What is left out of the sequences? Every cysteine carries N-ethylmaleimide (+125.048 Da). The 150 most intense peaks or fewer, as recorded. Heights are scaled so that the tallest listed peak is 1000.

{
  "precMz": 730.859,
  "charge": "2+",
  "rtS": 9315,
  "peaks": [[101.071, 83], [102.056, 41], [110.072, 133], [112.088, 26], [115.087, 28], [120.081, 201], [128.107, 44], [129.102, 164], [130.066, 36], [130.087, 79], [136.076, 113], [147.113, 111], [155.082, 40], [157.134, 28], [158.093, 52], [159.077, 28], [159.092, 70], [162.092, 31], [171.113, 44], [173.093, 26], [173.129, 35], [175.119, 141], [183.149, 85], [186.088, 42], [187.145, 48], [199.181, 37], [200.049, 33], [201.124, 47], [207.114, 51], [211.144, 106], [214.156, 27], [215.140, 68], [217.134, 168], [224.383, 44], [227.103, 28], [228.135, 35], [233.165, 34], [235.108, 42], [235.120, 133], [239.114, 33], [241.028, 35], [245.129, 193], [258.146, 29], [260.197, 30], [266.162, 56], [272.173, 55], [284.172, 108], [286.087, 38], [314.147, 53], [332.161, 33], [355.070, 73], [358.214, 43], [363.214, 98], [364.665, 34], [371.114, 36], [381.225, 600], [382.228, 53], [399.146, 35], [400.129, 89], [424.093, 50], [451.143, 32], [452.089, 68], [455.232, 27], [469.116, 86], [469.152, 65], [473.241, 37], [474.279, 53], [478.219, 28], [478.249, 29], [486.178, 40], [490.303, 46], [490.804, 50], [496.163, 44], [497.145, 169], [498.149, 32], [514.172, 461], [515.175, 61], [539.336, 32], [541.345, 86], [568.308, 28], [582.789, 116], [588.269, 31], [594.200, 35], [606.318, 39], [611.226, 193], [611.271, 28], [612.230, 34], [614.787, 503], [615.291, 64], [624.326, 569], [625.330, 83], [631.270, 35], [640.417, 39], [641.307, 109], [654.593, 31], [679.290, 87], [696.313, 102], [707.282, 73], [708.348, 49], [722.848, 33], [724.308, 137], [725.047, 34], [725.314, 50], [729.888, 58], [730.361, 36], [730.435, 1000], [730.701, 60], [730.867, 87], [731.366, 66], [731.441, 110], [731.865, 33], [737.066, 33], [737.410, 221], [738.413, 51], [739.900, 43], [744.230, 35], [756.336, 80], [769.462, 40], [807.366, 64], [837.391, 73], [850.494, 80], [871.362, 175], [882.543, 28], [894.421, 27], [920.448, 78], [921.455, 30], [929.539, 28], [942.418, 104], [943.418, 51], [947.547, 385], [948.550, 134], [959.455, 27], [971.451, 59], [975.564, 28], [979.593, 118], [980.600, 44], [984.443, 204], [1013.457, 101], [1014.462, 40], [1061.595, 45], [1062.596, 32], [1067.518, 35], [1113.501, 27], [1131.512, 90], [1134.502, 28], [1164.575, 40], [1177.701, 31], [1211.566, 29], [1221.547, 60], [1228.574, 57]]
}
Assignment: CGNNPLIGWPHK (0.99)
Modified residues: only the fixed ones
Calculated monoisotopic mass: 1459.7031 Da
Backbone bonds with an ion: 10 of 11
Observed mass: 1459.703 Da
Fragment ions:
m/z 110.072: Imm-H
m/z 129.102: y1-H2O
m/z 130.087: y1-NH3
m/z 147.113: y1
m/z 159.092: Imm-W
m/z 266.162: y2-H2O
m/z 284.172: y2
m/z 286.087: b2
m/z 363.214: y3-H2O
m/z 381.225: y3
m/z 382.228: y3 iso1
m/z 400.129: b3
m/z 474.279: y8 2+
m/z 478.219: internal GWPH
m/z 486.178: a4
m/z 496.163: b4-H2O
m/z 497.145: b4-NH3
m/z 498.149: b4-NH3 iso1
m/z 514.172: b4
m/z 515.175: b4 iso1
m/z 594.200: b5-NH3
m/z 611.226: b5
m/z 612.230: b5 iso1
m/z 624.326: y5
m/z 625.330: y5 iso1
m/z 696.313: a6
m/z 707.282: b6-NH3
m/z 724.308: b6
m/z 725.314: b6 iso1
m/z 737.410: y6
m/z 738.413: y6 iso1
m/z 837.391: b7
m/z 850.494: y7
m/z 894.421: b8
m/z 947.547: y8
m/z 948.550: y8 iso1
m/z 1061.595: y9
m/z 1062.596: y9 iso1
Probably mixed in: TRDEEPVDAPTPLEVPVGLR, charge 3, m/z 730.72; its peaks: y1 175.119, y5 541.345, b5 631.270, y6 640.417, y7 769.462, y8 882.543, b8 942.418, y9 979.593, b9 1013.457, y11 1177.701

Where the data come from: Biological source: Drosophila melanogaster. Conditions of this sample: strain: S2R+; material: cells; genotype: control knockdown (lacZ dsRNA). For digestion, trypsin was used. The spectra come from Q Exactive Plus, and fragmentation was by HCD.